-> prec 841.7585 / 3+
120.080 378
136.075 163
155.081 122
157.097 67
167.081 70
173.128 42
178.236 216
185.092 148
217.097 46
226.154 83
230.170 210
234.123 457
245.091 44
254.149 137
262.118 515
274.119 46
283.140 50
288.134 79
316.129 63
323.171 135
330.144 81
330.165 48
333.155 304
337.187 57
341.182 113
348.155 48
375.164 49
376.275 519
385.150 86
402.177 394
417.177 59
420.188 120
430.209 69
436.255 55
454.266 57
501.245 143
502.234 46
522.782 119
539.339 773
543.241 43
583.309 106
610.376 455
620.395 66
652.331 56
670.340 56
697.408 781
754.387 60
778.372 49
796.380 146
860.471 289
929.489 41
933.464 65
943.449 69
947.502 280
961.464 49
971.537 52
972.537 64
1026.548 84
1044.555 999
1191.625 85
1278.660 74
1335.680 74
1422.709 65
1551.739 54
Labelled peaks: y7 = 1044.555 | y4 = 697.408 | y2 = 539.339 | y1 = 376.275 | b2 = 262.118 | a2 = 234.123 | y3 = 610.376 | b4-18 = 402.177 | imm F = 120.080 | b3 = 333.155 | y5 = 860.471 | y6 = 947.502 | whole tag = 230.170 | imm Y = 136.075 | PS internal = 185.092 | b5-18 = 501.245 | VPG internal = 254.149 | PG internal = 155.081 | b4 = 420.188 | y7^2 = 522.782 | SVPG internal = 341.182 | PGVSLE internal = 583.309 | y8 = 1191.625 | y7-18 = 1026.548 | PSY-18 internal = 330.144 | y9 = 1278.660 | y10 = 1335.680 | PS-18 internal = 167.081 | GV internal = 157.097 | y11 = 1422.709 | b3-17 = 316.129 | b8-18 = 754.387 | PGVSL internal = 454.266 | y12 = 1551.739 | SLE internal = 330.165 | PSY internal = 348.155 | b5-17 = 502.234 | b2-17 = 245.091 | y6-18 = 929.489
Best candidate: NFASVPGVSLESGSFPSYSAYK[TMT6plex], confident, 99%
Modifications: a TMT 6/10/11-plex tag on K22; Calculated monoisotopic mass: 2522.2532 Da; Precursor error: +0.2 ppm; Bond coverage: 15 of 21; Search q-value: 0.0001; Source protein: Collagen type XII alpha 1 chain (COL12A1, A0ABI7XGY5); Observed mass: 2522.254 Da

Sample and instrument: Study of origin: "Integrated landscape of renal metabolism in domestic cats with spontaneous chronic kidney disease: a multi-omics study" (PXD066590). Biological source: Felis catus. Recorded for this sample: material: kidney medulla. Cleaved with trypsin. Which instrument? Orbitrap Fusion Lumos.